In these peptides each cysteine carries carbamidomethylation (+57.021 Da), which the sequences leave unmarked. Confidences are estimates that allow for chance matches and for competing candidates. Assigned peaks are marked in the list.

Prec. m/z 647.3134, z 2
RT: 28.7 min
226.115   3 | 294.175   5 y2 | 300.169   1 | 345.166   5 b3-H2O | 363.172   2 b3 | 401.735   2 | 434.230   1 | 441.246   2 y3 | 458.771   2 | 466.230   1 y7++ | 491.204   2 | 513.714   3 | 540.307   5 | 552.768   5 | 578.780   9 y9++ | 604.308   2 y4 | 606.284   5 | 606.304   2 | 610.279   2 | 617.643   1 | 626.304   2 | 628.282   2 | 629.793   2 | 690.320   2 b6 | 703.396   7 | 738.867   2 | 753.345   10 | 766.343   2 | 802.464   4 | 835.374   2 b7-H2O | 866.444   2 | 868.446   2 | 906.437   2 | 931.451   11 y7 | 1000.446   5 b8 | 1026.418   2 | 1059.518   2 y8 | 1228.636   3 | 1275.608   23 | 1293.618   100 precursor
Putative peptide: HPQPETYFFK, 99%
Mass error: -5.2 ppm | Explained intensity: 60% | Cleavages seen: 6 of 9 | Measured neutral mass: 1292.612 Da | Residues the ladder does not order: P4-T6, F9-K10

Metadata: Cleavage enzyme: trypsin.